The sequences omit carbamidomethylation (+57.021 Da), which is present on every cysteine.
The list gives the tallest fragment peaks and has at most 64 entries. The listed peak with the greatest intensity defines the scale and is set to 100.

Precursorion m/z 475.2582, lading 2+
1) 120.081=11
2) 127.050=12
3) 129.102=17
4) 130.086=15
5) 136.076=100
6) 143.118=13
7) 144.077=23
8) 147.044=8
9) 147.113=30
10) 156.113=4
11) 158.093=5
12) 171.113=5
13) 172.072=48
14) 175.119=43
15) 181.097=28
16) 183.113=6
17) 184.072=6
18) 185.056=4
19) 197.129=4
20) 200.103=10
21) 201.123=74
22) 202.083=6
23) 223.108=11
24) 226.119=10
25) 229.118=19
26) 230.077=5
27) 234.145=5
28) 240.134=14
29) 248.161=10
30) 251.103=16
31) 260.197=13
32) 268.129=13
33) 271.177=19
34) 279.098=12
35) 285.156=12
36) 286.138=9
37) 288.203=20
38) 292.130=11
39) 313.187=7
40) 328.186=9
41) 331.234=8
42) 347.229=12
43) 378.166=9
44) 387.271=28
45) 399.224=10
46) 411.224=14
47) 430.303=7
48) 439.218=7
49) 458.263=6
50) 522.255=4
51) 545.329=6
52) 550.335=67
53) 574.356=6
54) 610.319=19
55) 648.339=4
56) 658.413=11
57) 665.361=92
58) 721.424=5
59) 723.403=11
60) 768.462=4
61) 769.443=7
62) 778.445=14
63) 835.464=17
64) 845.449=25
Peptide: NGLDYVIR
Certainty: 0.99
Mods: none | Precursor error: -1.1 ppm | Explained intensity: 61% | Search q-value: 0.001 | Precursor neutral mass: 948.502 Da
Labelled peaks: 136.076 imm(Y), 143.118 int(GL-CO), 144.077 a2, 158.093 y1-NH3, 171.113 int(GL), 172.072 b2, 175.119 y1, 201.123 int(LD-CO), 229.118 int(LD), 251.103 int(DY-CO), 268.129 b3-NH3, 271.177 y2-NH3, 279.098 int(DY), 285.156 b3, 286.138 int(GLD), 288.203 y2, 378.166 int(DYV), 387.271 y3, 550.335 y4, 648.339 y5-NH3, 665.361 y5, 778.445 y6, 835.464 y7

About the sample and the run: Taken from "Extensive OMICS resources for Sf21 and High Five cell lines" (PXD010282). Species listed for the study: Spodoptera frugiperda and Trichoplusia ni. The sample: strain: Sf21; material: cells; extract: tryptic peptides, high pH reversed-phase prefractionated; method: MaxQuant Andromeda peak list, HCD FTMS. Digestion was done with trypsin. Peaks come from MaxQuant's processed lists, in which most multiply charged fragments are given as 1+.